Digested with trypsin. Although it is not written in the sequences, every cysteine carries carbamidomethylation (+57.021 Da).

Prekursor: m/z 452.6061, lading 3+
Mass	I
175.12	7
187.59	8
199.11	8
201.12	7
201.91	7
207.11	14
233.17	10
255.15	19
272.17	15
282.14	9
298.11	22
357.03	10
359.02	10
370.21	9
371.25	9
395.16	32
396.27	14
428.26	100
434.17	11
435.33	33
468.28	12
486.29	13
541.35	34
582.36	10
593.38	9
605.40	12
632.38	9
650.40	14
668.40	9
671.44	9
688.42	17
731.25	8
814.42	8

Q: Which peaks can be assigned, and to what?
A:
175.12: y1 +R
272.17: y2 +P
371.25: y3 +V
428.26: y4 +G
541.35: y5 +L
688.42: y6 +F
668.40: b6
255.15: y2-17
650.40: b6-18
201.12: a2
199.11: internal PT

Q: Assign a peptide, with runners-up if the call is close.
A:
1. EVKPTIFLGVPR - confident